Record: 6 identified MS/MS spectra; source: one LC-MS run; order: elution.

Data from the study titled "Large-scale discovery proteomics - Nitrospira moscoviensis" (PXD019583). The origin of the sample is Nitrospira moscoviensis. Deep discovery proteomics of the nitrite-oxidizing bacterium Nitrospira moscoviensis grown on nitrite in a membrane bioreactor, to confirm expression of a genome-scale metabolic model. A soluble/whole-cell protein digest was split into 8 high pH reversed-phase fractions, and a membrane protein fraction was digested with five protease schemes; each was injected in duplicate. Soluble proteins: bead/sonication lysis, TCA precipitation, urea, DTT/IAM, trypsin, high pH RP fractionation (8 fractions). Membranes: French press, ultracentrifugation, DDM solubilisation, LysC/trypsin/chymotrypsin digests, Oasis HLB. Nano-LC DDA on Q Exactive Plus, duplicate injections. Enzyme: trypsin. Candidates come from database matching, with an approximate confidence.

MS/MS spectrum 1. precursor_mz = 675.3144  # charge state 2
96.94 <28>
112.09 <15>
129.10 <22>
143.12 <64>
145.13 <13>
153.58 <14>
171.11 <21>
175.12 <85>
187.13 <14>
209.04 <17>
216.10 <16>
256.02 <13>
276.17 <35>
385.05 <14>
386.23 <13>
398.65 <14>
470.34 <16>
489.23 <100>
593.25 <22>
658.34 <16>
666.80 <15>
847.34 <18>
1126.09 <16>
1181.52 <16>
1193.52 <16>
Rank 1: GISDLRDESSDR (90%)
Theoretical neutral mass: 1348.6219 Da | Share of listed intensity explained: 51% | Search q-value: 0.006 | Residues whose order the peaks leave open: G1-I2, S3-D4, L5-D7, E8-D11
Peak labels: y1 175.12 | y5 593.25 | y8^2+ 489.23 | b2 171.11 | a2 143.12 | precursor-NH3^2+ 666.80 | imm. R-NH3 112.09

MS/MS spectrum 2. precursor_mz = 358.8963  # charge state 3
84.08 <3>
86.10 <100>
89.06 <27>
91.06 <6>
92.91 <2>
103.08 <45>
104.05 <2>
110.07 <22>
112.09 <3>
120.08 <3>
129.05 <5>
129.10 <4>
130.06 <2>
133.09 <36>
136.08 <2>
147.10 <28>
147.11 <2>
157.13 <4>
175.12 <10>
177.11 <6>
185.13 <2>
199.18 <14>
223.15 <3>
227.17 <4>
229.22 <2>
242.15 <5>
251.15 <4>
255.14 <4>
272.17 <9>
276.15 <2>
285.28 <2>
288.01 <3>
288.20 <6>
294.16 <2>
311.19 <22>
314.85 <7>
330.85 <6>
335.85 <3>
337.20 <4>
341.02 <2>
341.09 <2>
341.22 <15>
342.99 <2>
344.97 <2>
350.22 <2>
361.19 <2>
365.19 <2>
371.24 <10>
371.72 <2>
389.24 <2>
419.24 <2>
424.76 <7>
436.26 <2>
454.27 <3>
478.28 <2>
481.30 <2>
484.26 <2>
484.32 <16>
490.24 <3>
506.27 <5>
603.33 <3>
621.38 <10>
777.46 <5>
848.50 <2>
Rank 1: ILAGVHLVPR (99%)
Theoretical neutral mass: 1073.6709 Da | Share of listed intensity explained: 53% | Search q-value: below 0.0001 | Residues whose order the peaks leave open: G4-V5
Peak labels: y1 175.12 | y2 272.17 | y3 371.24 | y4 484.32 | y5 621.38 | y5^2+ 311.19 | y7^2+ 389.24 | y8 848.50 | y8^2+ 424.76 | y9^2+ 481.30 | b2 227.17 | y2-NH3 255.14 | a2 199.18 | int(LA-CO) 157.13 | int(LA) 185.13 | int(HL-CO) 223.15 | int(LAG) 242.15 | int(HL) 251.15 | int(GVH) 294.16 | int(LAGV) 341.22 | int(VHL) 350.22 | int(AGVH) 365.19 | imm. L/I 86.10 | imm. H 110.07 | imm. R-NH3 112.09

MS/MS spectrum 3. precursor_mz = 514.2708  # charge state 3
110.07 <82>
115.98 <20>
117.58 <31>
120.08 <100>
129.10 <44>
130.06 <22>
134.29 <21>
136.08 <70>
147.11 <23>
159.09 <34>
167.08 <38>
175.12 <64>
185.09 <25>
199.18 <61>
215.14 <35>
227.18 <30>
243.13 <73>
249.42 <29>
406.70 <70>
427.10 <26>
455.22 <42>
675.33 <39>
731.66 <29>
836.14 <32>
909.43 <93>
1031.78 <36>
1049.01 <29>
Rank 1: ILEIYPHEEELR (90%)
Theoretical neutral mass: 1539.7933 Da | Share of listed intensity explained: 55% | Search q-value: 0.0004 | Residues whose order the peaks leave open: E3-Y5, E8-L11
Peak labels: y1 175.12 | y5 675.33 | y6^2+ 406.70 | y7 909.43 | y7^2+ 455.22 | b2 227.18 | a2 199.18 | int(LE-CO) 215.14 | int(LE) 243.13 | imm. H 110.07 | imm. Y 136.08

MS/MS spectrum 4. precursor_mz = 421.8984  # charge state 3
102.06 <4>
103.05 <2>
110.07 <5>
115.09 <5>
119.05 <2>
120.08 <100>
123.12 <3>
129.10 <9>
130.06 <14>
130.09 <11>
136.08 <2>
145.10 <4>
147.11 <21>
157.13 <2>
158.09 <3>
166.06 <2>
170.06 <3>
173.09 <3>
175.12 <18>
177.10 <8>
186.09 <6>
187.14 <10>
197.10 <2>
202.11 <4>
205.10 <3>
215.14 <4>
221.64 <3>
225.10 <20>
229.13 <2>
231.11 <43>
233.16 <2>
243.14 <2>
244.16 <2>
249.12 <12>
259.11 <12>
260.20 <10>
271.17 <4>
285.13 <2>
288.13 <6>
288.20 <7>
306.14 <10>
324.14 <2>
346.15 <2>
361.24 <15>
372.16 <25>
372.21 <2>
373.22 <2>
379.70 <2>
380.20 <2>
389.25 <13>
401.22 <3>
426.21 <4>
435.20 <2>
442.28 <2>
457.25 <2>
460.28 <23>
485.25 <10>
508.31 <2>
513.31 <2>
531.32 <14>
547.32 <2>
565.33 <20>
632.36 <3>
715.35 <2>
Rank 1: SHFLFTAATLR (99%)
Theoretical neutral mass: 1262.6772 Da | Share of listed intensity explained: 61% | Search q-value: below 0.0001 | Residues whose order the peaks leave open: S1-H2, F5-T6
Peak labels: y1 175.12 | y2 288.20 | y3 389.25 | y4 460.28 | y5 531.32 | b2 225.10 | b3 372.16 | b4 485.25 | y1-NH3 158.09 | y2-NH3 271.17 | y4-H2O 442.28 | y4-H2O^2+ 221.64 | y5-H2O 513.31 | b6-H2O 715.35 | a2 197.10 | a4 457.25 | int(TA-CO) 145.10 | int(TA) 173.09 | int(TL-CO) 187.14 | int(TL) 215.14 | int(FT-H2O) 231.11 | int(FT) 249.12 | int(HF) 285.13 | imm. H 110.07 | imm. F 120.08

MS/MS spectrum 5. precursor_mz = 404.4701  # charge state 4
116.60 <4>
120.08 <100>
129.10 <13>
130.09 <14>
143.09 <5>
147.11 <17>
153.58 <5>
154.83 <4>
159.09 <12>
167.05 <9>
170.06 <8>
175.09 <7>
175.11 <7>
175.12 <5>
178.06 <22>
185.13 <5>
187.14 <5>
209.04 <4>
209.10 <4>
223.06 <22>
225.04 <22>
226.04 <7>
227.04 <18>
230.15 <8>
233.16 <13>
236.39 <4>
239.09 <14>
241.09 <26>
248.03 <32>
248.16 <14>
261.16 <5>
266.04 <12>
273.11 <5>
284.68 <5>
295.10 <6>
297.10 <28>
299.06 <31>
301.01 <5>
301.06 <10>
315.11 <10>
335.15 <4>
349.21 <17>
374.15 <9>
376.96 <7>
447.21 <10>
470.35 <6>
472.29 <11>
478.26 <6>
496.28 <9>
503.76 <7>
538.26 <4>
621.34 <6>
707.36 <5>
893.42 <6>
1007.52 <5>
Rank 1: IFAHHTIADLFTTK (99%)
Theoretical neutral mass: 1613.8566 Da | Share of listed intensity explained: 36% | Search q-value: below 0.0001 | Residues whose order the peaks leave open: I1-F2, A3-T6, I7-D9
Peak labels: y1 147.11 | y2 248.16 | y3 349.21 | y3^2+ 175.11 | y4 496.28 | b2 261.16 | b6 707.36 | b9^2+ 503.76 | y1-H2O 129.10 | y1-NH3 130.09 | y2-H2O 230.15 | y4-H2O 478.26 | a2 233.16 | imm. F 120.08

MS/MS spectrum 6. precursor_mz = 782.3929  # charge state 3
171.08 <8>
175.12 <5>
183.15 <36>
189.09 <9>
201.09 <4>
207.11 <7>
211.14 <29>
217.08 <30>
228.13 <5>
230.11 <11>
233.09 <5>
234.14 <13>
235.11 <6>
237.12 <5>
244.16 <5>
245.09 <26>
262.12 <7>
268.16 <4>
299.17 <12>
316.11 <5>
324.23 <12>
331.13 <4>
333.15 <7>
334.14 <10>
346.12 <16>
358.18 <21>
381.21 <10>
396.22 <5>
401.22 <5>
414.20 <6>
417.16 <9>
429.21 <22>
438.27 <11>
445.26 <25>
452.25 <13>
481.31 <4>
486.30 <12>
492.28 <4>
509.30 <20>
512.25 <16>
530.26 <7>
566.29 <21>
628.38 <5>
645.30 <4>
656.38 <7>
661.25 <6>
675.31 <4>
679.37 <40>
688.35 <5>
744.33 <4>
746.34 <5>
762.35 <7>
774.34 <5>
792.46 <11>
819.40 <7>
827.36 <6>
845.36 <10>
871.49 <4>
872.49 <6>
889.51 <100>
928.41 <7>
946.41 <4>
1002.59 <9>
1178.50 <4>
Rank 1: TDEAPM(+15.99)LATYSFLPIINAFSK (99%)
Theoretical neutral mass: 2344.1661 Da | Share of listed intensity explained: 78% | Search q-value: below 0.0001 | Residues whose order the peaks leave open: T1-D2, P5-M6, Y10-F12, S20-K21
Peak labels: y2 234.14 | y3 381.21 | y4 452.25 | y5 566.29 | y6 679.37 | y7 792.46 | y8 889.51 | y8^2+ 445.26 | y9 1002.59 | b2 217.08 | b3 346.12 | b4 417.16 | b6 661.25 | b7 774.34 | b8 845.36 | b9 946.41 | y8-H2O 871.49 | y8-NH3 872.49 | b8-H2O 827.36 | b9-H2O 928.41 | b11-H2O 1178.50 | a2 189.09 | int(LP-CO) 183.15 | int(EA) 201.09 | int(SF-CO) 207.11 | int(LP) 211.14 | int(IN) 228.13 | int(SF) 235.11 | int(PM(+15.99)) 245.09 | int(INA) 299.17 | int(DEA) 316.11 | int(LPI) 324.23 | int(NAF) 333.15 | int(PM(+15.99)L) 358.18 | int(APM(+15.99)L) 429.21 | int(PIIN) 438.27 | int(PIINA) 509.30 | int(PM(+15.99)LAT) 530.26